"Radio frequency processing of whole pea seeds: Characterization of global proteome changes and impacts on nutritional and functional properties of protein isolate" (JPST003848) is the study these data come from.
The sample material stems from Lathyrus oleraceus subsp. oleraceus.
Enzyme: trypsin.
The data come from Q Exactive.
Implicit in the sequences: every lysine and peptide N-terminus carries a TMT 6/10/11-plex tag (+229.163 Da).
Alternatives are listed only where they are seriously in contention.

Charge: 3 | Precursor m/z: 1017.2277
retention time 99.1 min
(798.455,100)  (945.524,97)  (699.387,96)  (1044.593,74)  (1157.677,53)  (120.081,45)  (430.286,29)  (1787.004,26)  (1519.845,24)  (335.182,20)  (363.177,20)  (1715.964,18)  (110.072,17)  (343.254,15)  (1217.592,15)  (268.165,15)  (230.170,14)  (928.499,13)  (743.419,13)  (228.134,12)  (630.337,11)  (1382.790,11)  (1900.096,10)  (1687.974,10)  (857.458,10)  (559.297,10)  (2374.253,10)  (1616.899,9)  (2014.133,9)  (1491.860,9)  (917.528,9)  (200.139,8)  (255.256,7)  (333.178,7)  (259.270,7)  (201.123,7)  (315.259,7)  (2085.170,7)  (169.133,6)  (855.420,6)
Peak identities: {"imm(H)": 110.072, "imm(F)": 120.081, "IN-CO internal": 200.139, "IN internal": 228.134, "cleaved tag": 230.170, "PVA internal": 268.165, "a1": 315.259, "b1": 343.254, "PAGH internal": 363.177, "b2": 430.286, "PAGHPV internal": 559.297, "b5": 699.387, "b6": 798.455, "a7": 917.528, "b7": 945.524, "b8": 1044.593, "b9": 1157.677, "b12": 1382.790, "a13": 1491.860, "b13": 1519.845, "b14": 1616.899, "a15": 1687.974, "b15": 1715.964, "b16": 1787.004, "b17": 1900.096, "b18": 2014.133, "b19": 2085.170, "b22": 2374.253}
Top hit: LSPGDVFVIPAGHPVAINASSDLNLIGF 0.99
Modifications: only the fixed ones; Formula: C138[13C]4H222N33[15N]O40; Intensity explained: 86%; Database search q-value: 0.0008; Observed mass: 3048.661 Da; Peptide ends: one end was not made by the enzyme; Residues the ladder does not order: P3-D5, P10-G12, S20-D22, L23-F28